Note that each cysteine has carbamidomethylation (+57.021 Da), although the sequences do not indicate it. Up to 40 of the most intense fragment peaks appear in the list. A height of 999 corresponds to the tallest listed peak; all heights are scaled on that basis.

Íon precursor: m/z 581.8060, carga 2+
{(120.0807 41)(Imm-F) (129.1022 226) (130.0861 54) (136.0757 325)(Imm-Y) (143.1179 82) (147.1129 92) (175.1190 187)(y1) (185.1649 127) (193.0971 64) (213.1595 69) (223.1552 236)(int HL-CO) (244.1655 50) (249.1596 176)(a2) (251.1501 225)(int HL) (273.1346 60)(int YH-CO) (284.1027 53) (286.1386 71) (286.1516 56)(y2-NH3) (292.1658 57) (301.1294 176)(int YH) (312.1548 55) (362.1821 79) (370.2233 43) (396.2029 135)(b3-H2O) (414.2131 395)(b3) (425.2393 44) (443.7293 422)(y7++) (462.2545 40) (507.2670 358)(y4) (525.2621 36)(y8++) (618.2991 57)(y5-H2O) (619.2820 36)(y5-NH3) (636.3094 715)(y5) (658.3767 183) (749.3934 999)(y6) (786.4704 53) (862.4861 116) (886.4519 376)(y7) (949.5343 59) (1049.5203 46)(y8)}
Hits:
* LYHLEGFQR [99%]
Formula: C54H79N15O14
Theoretical neutral mass: 1161.5931 Da
From protein: PH and SEC7 domain-containing protein 2 (PSD2, Q9BQI7)
Protein's organism: Homo sapiens
Order not fixed by the main ion series: G6-Q8

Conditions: The biological source of the sample is Homo sapiens. Sample conditions: clinical group: histologically normal; time: fetal; material: brain; extract: basic reversed-phase peptide fractionation; method: basic reversed-phase fractionation, LTQ Orbitrap Elite; fraction: 19. Enzyme used for proteolysis: trypsin. Fragmentation method: HCD.